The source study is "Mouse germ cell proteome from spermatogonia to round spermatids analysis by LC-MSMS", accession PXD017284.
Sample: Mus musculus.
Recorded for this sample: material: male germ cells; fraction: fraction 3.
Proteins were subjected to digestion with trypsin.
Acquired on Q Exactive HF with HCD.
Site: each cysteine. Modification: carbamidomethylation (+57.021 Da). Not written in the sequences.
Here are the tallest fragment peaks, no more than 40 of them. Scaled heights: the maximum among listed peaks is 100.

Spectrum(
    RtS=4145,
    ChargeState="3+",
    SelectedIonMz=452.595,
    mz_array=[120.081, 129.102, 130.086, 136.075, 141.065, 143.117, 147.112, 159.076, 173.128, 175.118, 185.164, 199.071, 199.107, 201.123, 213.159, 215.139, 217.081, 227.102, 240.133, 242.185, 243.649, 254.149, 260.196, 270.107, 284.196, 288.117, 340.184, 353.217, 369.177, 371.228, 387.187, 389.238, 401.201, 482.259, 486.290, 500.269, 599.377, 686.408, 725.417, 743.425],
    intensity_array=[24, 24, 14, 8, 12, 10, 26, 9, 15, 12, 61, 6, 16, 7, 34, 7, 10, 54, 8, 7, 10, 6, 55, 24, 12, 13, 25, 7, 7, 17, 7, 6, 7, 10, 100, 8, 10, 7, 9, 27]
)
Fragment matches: 147.11 [y1 +K]; 260.20 [y2 +L]; 389.24 [y3 +E]; 486.29 [y4 +P]; 243.65 [y4++]; 599.38 [y5 +L]; 686.41 [y6 +S]; 743.43 [y7 +G]; 213.16 [b2 +VI]; 284.20 [b3 +A]; 371.23 [b4 +S]; 500.27 [b5 +E]; 129.10 [y1-H2O]; 130.09 [y1-NH3]; 242.19 [y2-H2O]; 725.42 [y7-H2O]; 353.22 [b4-H2O]; 482.26 [b5-H2O]; 185.16 [a2]; 141.07 [int. AS-H2O]; 159.08 [int. AS]; 173.13 [int. SL-CO]; 199.07 [int. SE-H2O]; 199.11 [int. PE-CO]; 201.12 [int. SL]; 217.08 [int. SE]; 227.10 [int. PE]; 270.11 [int. ASE-H2O]; 288.12 [int. ASE]; 340.18 [int. LPE]; 387.19 [int. SELG]; 401.20 [int. IASE]
Sequence: VIASELGSLPELK (confident)
Elemental formula: C61H106N14O20
Monoisotopic mass: 1354.7708 Da
Explained intensity: 89%
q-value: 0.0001
Protein's organism: Mus musculus
Precursor neutral mass: 1354.763 Da